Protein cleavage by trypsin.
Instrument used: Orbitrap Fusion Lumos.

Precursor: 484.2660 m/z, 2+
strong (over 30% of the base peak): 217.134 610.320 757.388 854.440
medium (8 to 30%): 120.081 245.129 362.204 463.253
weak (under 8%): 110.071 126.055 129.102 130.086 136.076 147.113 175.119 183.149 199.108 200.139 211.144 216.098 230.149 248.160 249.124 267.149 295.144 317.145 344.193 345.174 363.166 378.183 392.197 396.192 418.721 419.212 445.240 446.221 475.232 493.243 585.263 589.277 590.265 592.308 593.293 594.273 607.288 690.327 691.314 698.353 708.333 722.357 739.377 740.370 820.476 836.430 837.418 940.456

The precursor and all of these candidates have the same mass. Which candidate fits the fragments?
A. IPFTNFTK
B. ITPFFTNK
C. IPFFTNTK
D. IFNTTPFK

Choice C (IPFFTNTK). b and y ions matched to peaks: 6 for A, 3 for B, 8 for C and 2 for D.

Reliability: 99%
Matched peaks: imm. F = 120.081 | y1-H2O = 129.102 | y1-NH3 = 130.086 | y1 = 147.113 | a2 = 183.149 | b2 = 211.144 | int. TN = 216.098 | int. PF-CO = 217.134 | y2-H2O = 230.149 | int. PF = 245.129 | y2 = 248.160 | int. FT = 249.124 | int. FF-CO = 267.149 | int. FF = 295.144 | int. TNT = 317.145 | y3-H2O = 344.193 | y3-NH3 = 345.174 | y3 = 362.204 | int. FTN = 363.166 | int. FFT-H2O = 378.183 | int. PFF = 392.197 | int. FFT = 396.192 | y7-H2O^2 = 418.721 | y7-NH3^2 = 419.212 | y4-H2O = 445.240 | y4-NH3 = 446.221 | y4 = 463.253 | int. PFFT = 493.243 | y5-H2O = 592.308 | y5-NH3 = 593.293 | int. PFFTN = 607.288 | y5 = 610.320 | int. PFFTNT = 708.333 | y6-H2O = 739.377 | y6 = 757.388 | y7-H2O = 836.430 | y7-NH3 = 837.418 | y7 = 854.440